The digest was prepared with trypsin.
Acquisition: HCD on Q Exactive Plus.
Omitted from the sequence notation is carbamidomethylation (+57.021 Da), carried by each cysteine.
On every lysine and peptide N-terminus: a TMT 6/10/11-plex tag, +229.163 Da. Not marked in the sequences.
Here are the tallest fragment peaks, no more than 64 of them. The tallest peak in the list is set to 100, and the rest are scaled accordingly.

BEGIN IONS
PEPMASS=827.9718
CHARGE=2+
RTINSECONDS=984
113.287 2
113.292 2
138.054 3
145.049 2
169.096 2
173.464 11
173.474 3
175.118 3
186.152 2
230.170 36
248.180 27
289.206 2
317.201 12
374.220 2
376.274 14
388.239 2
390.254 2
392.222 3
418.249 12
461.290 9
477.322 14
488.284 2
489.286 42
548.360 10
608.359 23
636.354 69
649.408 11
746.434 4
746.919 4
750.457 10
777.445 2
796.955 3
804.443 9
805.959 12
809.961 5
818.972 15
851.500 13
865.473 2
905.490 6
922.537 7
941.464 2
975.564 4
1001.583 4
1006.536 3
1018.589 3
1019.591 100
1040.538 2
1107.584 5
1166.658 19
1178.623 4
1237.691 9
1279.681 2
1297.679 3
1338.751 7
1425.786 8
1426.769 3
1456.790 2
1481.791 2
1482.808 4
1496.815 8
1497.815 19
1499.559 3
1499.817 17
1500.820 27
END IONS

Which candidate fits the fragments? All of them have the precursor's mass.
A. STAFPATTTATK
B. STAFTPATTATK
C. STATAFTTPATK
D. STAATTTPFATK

Choice A (STAFPATTTATK). b and y ions with a match: 21 for A, 18 for B, 12 for C and 12 for D.

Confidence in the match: confident, 99%
Peak annotations: 169.10 -> int. PA, 230.17 -> tag ion, 289.21 -> a1, 317.20 -> b1, 376.27 -> y1, 390.25 -> a2, 418.25 -> b2, 461.29 -> a3, 477.32 -> y2, 489.29 -> b3, 548.36 -> y3, 608.36 -> a4, 636.35 -> b4, 649.41 -> y4, 750.46 -> y5, 804.44 -> b6, 818.97 -> p-H2O++, 851.50 -> y6, 905.49 -> b7, 922.54 -> y7, 1001.58 -> y8-H2O, 1006.54 -> b8, 1019.59 -> y8, 1107.58 -> b9, 1166.66 -> y9, 1178.62 -> b10, 1237.69 -> y10, 1279.68 -> b11, 1338.75 -> y11